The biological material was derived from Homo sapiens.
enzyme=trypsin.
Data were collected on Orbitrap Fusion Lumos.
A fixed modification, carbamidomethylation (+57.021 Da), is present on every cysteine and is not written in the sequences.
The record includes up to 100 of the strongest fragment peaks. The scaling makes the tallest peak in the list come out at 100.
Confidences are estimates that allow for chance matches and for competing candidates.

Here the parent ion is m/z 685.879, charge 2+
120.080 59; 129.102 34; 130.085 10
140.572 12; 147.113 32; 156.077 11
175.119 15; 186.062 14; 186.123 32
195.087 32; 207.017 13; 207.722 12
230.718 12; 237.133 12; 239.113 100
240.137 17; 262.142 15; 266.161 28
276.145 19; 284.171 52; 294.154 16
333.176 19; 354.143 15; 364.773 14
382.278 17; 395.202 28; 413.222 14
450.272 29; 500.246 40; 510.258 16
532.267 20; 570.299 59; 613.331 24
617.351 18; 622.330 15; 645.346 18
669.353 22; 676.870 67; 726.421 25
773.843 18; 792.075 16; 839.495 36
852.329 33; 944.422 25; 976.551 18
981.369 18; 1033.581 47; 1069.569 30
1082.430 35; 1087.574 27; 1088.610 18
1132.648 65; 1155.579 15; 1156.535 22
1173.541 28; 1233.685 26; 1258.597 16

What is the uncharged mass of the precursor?
Neutral mass: 1369.743 Da; formula: (m/z − 1.00728) × 2.

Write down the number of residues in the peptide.
12 residues in total.

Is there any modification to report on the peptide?
None.

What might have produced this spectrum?
HTVGHIILSEHK, 0.99

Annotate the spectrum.
129.102 y1-18 | 130.085 y1-17 | 147.113 y1 | 195.087 int GH | 239.113 b2 | 266.161 y2-18 | 284.171 y2 | 294.154 int VGH | 354.143 int SEH | 395.202 b4 | 500.246 y4 | 532.267 b5 | 613.331 y5 | 617.351 y11^2+ | 645.346 b6 | 676.870 p-18^2+ | 726.421 y6 | 839.495 y7 | 976.551 y8 | 1033.581 y9 | 1069.569 b10-18 | 1087.574 b10 | 1132.648 y10 | 1233.685 y11